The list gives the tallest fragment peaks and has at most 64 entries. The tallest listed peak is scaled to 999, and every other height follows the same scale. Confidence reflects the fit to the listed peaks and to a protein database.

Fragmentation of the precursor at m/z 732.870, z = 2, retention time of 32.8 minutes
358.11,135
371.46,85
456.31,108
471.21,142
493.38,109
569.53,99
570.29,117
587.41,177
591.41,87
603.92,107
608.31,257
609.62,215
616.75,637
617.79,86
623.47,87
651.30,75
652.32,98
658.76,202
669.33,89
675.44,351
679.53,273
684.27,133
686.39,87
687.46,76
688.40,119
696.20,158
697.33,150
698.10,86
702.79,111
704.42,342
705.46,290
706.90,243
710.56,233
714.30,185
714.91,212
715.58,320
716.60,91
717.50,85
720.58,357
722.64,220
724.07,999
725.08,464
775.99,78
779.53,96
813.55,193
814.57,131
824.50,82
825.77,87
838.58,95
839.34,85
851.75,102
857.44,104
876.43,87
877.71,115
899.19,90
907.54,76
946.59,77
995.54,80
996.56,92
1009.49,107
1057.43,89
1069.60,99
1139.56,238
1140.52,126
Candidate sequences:
1. DNQLSEVAN[+0.9840]KFAK (confidence 0.98)
Modified residues: deamidation on N9
Cleavages seen: 7 of 12
From protein: Nucleolar and coiled-body phosphoprotein 1 (NOLC1, Q14978)
Protein's organism: Homo sapiens
Observed mass: 1463.725 Da
Order not fixed by the main ion series: N2-Q3, E6-V7, K10-K13
Annotation:
358.11	b3
471.21	b4
493.38	y4
608.31	y5
669.33	b6-H2O
675.44	y12²⁺
679.53	y6
724.07	prec-H2O²⁺
857.44	b8
907.54	y8

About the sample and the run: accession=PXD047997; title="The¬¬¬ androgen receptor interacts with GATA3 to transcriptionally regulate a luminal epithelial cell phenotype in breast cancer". The sample originates from Homo sapiens. Conditions of this sample: material: breast cancer cell line chromatin; extract: chromatin immunoprecipitation (RIME). Digestion was done with trypsin. The measurements used LTQ Orbitrap Velos as the mass spectrometer and CID for fragmentation. The fragment scans are low resolution (about ±0.5 m/z).